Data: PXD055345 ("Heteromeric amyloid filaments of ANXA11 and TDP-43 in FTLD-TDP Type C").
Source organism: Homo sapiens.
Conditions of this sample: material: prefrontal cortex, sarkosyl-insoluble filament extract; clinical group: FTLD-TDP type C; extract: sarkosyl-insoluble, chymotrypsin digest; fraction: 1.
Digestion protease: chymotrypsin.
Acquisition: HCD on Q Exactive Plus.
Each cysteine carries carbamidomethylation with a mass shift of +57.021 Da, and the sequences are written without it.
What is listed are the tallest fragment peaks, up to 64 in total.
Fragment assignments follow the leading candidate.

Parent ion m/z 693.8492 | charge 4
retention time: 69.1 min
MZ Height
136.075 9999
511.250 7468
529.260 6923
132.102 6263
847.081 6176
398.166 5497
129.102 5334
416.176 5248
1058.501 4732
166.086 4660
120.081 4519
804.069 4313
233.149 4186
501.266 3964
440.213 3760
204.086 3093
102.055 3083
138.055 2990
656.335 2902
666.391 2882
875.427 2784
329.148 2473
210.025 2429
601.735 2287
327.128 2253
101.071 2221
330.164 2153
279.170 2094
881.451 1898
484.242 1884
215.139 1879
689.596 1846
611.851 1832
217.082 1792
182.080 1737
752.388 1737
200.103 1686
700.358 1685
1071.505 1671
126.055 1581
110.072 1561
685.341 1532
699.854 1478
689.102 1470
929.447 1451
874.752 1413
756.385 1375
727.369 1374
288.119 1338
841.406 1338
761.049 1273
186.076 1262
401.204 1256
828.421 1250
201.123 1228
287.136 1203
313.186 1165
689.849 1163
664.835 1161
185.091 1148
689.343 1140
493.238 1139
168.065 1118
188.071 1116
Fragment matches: 101.071 (Q immonium) | 102.055 (E immonium) | 132.102 (y1) | 215.139 (y2-H2O) | 233.149 (y2) | 287.136 (internal ATN) | 288.119 (internal DAT) | 313.186 (internal QAL) | 416.176 (internal ATNE) | 529.260 (y9-H2O^2) | 656.335 (b6) | 689.102 (parent-H2O^4) | 689.343 (parent-NH3^4) | 689.596 (parent-NH3^4 isotope) | 689.849 (parent-NH3^4 2nd isotope) | 699.854 (b13^2) | 700.358 (b13^2 isotope) | 727.369 (b7) | 756.385 (b14^2) | 761.049 (b21^3) | 804.069 (b22^3) | 828.421 (b8) | 847.081 (b23^3) | 929.447 (y8-NH3) | 1058.501 (y9-NH3) | 1071.505 (b10)
Leading candidate: RLAAEDATNEKQALQGEREGLEETL at M+1 (prob. 0.85); other (prob. 0.15)
Modifications: none; Molecular formula: C114H191N35O45; Calculated monoisotopic mass: 2770.3733 Da; Backbone bonds with an ion: 10 of 24; Protein match: Neurofilament light polypeptide (NEFL, P07196); Location: 147-171; Precursor neutral mass: 2771.368 Da (M+1 peak)